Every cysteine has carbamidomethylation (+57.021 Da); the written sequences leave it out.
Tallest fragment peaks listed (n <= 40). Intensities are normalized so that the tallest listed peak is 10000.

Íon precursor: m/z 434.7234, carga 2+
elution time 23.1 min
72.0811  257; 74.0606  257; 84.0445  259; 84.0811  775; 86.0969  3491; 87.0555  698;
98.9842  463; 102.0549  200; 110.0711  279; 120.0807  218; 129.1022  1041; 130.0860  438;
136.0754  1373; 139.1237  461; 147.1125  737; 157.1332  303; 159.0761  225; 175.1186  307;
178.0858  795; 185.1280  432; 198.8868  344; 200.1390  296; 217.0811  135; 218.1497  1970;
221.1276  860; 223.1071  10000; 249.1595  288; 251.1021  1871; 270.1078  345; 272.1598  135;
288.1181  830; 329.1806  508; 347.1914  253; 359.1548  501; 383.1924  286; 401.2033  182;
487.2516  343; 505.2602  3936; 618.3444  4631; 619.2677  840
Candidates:
1. SYIASEAK (confidence 0.99)
PTMs: none
Elemental formula: C38H61N9O14
Monoisotopic mass: 867.4338 Da
Observed mass: 867.432 Da
Stretches of unproven order: S1-Y2, A4-S5
Matched peaks: 223.1071 is a2 | 618.3444 is y6 | 505.2602 is y5 | 86.0969 is imm(L/I) | 218.1497 is y2 | 251.1021 is b2 | 136.0754 is imm(Y) | 129.1022 is y1-H2O | 288.1181 is int. ASE | 84.0811 is imm(K-NH3) | 147.1125 is y1 | 329.1806 is y3-H2O | 359.1548 is int. ASEA | 130.0860 is y1-NH3 | 185.1280 is int. IA | 270.1078 is int. ASE-H2O | 487.2516 is y5-H2O | 157.1332 is int. IA-CO | 200.1390 is y2-H2O | 84.0445 is imm(E-H2O) | 347.1914 is y3 | 159.0761 is int. AS | 102.0549 is imm(E) | 401.2033 is int. IASE | 217.0811 is int. SE | 272.1598 is int. IAS

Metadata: Sample from Schistosoma mansoni. For digestion, trypsin was used. What were the spectra measured on? Q Exactive HF.